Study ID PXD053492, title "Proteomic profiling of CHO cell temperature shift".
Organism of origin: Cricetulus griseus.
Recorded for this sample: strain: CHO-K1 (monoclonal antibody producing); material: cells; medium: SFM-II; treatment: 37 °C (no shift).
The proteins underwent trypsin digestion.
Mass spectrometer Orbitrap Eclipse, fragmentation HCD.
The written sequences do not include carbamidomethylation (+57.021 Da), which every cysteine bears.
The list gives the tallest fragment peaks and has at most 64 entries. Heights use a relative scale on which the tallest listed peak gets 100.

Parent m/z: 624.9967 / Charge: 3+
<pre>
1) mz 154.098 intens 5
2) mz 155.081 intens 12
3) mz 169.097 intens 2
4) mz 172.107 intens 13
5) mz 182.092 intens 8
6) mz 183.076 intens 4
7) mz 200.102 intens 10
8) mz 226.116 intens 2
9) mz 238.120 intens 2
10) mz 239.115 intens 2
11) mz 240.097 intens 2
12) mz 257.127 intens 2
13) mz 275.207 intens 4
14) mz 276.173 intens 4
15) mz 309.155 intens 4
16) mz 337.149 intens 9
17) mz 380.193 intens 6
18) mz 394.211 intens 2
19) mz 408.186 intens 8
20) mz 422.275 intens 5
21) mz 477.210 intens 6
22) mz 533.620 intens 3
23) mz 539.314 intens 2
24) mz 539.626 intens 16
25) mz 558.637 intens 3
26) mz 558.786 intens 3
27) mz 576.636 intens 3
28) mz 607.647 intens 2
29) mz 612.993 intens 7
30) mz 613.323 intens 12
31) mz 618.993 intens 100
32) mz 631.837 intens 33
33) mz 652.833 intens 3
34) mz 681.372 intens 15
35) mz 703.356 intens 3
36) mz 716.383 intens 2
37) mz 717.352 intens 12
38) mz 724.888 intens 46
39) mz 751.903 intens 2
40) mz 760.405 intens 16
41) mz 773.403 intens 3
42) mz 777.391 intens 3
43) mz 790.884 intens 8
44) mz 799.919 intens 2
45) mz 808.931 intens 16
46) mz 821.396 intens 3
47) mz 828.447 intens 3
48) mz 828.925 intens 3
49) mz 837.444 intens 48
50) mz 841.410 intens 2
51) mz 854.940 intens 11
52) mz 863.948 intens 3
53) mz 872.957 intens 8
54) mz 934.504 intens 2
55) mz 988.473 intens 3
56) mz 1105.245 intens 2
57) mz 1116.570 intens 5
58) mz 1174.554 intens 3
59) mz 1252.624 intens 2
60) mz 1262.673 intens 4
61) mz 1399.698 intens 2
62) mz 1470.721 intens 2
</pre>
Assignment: QAGPASVPLRSEEEFKK - secure
PTMs: none
Calculated monoisotopic mass: 1871.9741 Da
Precursor mass error: -3.1 ppm
Backbone bonds with an ion: 10 of 16
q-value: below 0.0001
Neutral mass: 1871.968 Da
Order taken from the database: P8-E14
Peak assignments:
- precursor-H2O+++, 618.993
- y15++, 837.444
- y12++, 724.888
- y10++, 631.837
- y13++, 760.405
- y14++, 808.931
- y14+++, 539.626
- y11++, 681.372
- a2, 172.107
- internal GP, 155.081
- b14-H2O++, 717.352
- b16-H2O++, 854.940
- b2, 200.102
- b4-NH3, 337.149
- b2-H2O, 182.092
- y16++, 872.957
- b15-H2O++, 790.884
- b5-NH3, 408.186
- y3, 422.275
- b2-NH3, 183.076
- y2, 275.207
- y10, 1262.673
- b16++, 863.948
- y15-NH3++, 828.925
- y15-H2O++, 828.447
- b13-H2O++, 652.833
- y12-NH3++, 716.383
- y14-H2O++, 799.919
- b3, 257.127
- y13-NH3++, 751.903
- b3-H2O, 239.115
- b3-NH3, 240.097
- internal AGP, 226.116
- internal PA, 169.097